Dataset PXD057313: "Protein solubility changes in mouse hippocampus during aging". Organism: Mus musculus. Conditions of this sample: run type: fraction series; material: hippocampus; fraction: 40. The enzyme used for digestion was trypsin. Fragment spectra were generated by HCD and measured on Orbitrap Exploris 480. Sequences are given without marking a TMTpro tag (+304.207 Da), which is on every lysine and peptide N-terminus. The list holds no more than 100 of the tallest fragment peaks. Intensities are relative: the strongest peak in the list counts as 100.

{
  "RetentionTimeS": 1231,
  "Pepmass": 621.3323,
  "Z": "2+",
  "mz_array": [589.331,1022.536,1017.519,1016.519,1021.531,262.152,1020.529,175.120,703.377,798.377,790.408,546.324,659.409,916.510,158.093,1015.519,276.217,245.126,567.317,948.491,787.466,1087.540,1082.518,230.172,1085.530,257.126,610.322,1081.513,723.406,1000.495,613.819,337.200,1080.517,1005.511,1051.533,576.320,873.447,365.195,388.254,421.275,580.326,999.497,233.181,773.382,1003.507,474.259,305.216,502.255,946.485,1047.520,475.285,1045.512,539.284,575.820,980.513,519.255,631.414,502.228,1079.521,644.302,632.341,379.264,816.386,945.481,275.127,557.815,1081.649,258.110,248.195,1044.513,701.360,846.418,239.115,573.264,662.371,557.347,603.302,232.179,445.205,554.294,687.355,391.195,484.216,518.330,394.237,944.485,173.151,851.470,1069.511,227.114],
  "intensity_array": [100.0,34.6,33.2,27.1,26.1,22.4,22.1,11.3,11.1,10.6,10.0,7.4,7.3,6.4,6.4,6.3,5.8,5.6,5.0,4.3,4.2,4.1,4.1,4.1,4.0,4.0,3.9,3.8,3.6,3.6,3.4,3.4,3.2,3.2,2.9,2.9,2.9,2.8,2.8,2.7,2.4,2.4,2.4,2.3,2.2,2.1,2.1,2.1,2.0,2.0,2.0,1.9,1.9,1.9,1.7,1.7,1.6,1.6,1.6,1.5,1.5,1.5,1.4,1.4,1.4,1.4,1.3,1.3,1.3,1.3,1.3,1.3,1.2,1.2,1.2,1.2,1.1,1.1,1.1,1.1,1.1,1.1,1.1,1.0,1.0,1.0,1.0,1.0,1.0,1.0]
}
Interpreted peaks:
m/z 175.120: y1+
m/z 262.152: y2+
m/z 391.195: y3+
m/z 519.255: y4+
m/z 632.341: y5+
m/z 703.377: y6+
m/z 790.408: y7+
m/z 539.284: b2+
m/z 610.322: b3+
m/z 723.406: b4+
m/z 851.470: b5+
m/z 980.513: b6+
m/z 158.093: y1-NH3+
m/z 245.126: y2-NH3+
m/z 502.228: y4-NH3+
m/z 773.382: y7-NH3+
m/z 475.285: b2-CH4SO+
m/z 546.324: b3-CH4SO+
m/z 659.409: b4-CH4SO+
m/z 787.466: b5-CH4SO+
m/z 916.510: b6-CH4SO+
m/z 589.331: precursor-CH4SO++
m/z 305.216: cleaved tag
Top candidate: M[+15.9949]SALQESR (very high)
Formula: C44[13C]7H89N13[15N]2O18S; Calculated mass: 1240.6406 Da; Cleavages seen: 7 of 7; Measured neutral mass: 1240.650 Da; Stretches of unproven order: none